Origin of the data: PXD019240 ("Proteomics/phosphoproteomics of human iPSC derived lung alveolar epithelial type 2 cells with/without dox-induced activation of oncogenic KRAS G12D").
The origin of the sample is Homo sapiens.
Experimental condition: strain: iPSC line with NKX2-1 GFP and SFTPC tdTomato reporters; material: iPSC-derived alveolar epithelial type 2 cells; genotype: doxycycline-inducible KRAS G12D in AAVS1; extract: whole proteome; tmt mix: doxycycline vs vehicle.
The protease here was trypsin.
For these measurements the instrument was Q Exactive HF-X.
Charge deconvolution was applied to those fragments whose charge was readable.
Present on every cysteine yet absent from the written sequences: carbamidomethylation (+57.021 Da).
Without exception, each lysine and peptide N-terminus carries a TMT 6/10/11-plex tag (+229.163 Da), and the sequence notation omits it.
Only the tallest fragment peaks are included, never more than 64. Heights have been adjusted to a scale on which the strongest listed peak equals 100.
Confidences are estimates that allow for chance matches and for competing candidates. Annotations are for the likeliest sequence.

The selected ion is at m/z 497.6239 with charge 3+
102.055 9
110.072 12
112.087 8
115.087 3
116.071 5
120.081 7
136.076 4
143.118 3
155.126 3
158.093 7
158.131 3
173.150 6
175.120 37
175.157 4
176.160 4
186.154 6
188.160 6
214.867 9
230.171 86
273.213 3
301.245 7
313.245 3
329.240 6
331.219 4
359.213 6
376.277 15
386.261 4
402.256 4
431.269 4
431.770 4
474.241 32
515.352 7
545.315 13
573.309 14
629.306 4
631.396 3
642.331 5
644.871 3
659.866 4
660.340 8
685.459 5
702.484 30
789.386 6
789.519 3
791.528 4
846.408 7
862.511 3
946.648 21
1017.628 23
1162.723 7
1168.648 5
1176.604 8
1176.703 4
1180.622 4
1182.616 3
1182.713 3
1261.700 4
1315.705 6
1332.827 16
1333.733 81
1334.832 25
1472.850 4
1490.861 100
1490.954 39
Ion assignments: 102.055 is Imm-E, 112.087 is Imm-R-NH3, 158.093 is y1-NH3, 175.120 is y1, 230.171 is whole tag, 331.219 is a1, 359.213 is b1, 474.241 is b2, 515.352 is y2-NH3, 545.315 is a3, 573.309 is b3, 642.331 is b4-H2O, 660.340 is b4, 685.459 is y4-NH3, 702.484 is y4, 789.386 is b5, 846.408 is b6, 1017.628 is y7, 1490.861 is p
Potential peptides:
1. EDVSEGLKR (0.99)
Mods: only the fixed ones; Precursor mass error: -0.5 ppm; Intensity explained: 52%; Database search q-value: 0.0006; Protein match: DIS3-like exonuclease 2 (DIS3L2, Q8IYB7); Residues: 57-65; Taxon: Homo sapiens; Residues the ladder does not order: L7-K8